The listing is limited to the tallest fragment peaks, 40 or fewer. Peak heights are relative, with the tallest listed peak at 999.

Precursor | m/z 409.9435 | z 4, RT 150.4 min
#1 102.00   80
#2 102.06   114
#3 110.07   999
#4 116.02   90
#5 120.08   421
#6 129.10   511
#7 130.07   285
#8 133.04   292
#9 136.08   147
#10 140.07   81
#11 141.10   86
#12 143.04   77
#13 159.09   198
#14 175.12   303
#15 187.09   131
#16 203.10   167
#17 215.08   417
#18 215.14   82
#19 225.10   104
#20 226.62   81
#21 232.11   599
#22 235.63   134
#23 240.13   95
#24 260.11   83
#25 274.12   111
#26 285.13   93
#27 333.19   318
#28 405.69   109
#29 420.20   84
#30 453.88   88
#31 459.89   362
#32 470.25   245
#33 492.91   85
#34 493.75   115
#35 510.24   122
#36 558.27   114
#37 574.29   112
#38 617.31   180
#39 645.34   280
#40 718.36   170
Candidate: C[+57.0215]VTEKDWTFHSAR
Chance of being right: 99%
Calculated monoisotopic mass: 1635.7464 Da; Error: -0.9 ppm; Matched intensity: 63%; Cleavages seen: 9 of 12; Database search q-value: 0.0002; Source protein: Actin-interacting protein 1 (Bm13695, A0A0K0IYL8); Protein positions: 529-541; Taxon: Brugia malayi; Measured neutral mass: 1635.745 Da
Peaks accounted for:
ion	m/z
E immonium	102.06
H immonium	110.07
F immonium	120.08
a1	133.04
W immonium	159.09
y1	175.12
int(HS)	225.10
y4-H2O++	226.62
a2	232.11
y4++	235.63
b2	260.11
int(FH)	285.13
y3	333.19
parent-NH3++++	405.69
y11+++	459.89
y4	470.25
y12+++	492.91
y8++	510.24
y9++	574.29
y5	617.31
y6	718.36

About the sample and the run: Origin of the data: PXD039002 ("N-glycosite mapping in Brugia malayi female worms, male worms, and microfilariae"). Biological source: Brugia malayi. Sample conditions: material: whole worms; time: adult male; treatment: PNGase F deglycosylation in 18O water; extract: total tryptic peptides (no enrichment). The protease used was trypsin. Mass spectrometer: Q Exactive.